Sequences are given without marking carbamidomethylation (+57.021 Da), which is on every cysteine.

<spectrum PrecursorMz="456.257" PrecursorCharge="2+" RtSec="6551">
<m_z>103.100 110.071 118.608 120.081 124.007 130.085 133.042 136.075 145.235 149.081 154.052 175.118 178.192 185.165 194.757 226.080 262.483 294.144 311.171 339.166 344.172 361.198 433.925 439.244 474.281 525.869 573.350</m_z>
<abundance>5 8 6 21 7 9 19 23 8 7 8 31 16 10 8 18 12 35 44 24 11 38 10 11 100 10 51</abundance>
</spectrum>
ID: [Gln->pyro-Glu]-QNIVLWR (very strong)
PTMs: cyclisation to pyroglutamate on the N-terminus; Elemental formula: C43H66N12O10; Intensity explained: 57%; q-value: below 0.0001; Precursor neutral mass: 910.499 Da
Explained peaks:
175.118 y1
226.080 b2
311.171 a3
339.166 b3
344.172 y2-NH3
361.198 y2
474.281 y3
573.350 y4

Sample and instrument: Origin (species): Homo sapiens. Sample conditions: material: retinal pigment epithelium, organelle-enriched fraction; clinical group: no AMD (Minnesota Grading System stage 1). Peptides were produced with trypsin as the protease. Instrument | Orbitrap Fusion Lumos.